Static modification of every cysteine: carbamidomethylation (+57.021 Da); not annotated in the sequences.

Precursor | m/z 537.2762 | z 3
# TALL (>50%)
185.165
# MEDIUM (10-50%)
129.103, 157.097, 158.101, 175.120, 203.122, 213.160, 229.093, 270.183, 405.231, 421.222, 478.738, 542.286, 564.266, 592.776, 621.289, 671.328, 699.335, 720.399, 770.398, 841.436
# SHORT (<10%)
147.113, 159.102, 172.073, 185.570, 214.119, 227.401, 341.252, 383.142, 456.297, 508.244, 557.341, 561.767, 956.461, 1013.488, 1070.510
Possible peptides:
  VIGVGGGGGN(deam)AVEHMVR (99%)
Mods: deamidation on N10
Chemical formula: C67H112N22O22S
Calculated monoisotopic mass: 1608.8042 Da
Error: +1.6 ppm
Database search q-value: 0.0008
Protein: Cell division protein FtsZ (ftsZ, P0A9A8)
Residues whose order the peaks leave open: V1-I2, M15-V16
Annotation: int. GV-CO (129.103), int. GV (157.097), int. GGG (172.073), y(1) (175.120), a(2) (185.165), y(3)++ (203.122), b(2) (213.160), int. GVG (214.119), int. GGGG (229.093), b(3) (270.183), y(3) (405.231), y(7)++ (421.222), y(8)++ (478.738), y(4) (542.286), y(11)++ (564.266), y(12)++ (592.776), y(13)++ (621.289), y(5) (671.328), y(15)++ (699.335), y(6) (770.398), y(7) (841.436), y(8) (956.461), y(9) (1013.488), y(10) (1070.510)

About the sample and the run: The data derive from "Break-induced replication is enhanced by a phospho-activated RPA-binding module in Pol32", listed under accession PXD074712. Organisms in this study: Escherichia coli and Saccharomyces cerevisiae. Experimental condition: material: recombinant Trx-Pol32 RBM (aa 248-264) fusion protein expressed in E. coli; treatment: in vitro kinase reaction with TAP-tagged Cka2. Peptides were generated by digestion with trypsin. MS2 spectra: HCD, acquired on Orbitrap Exploris 480.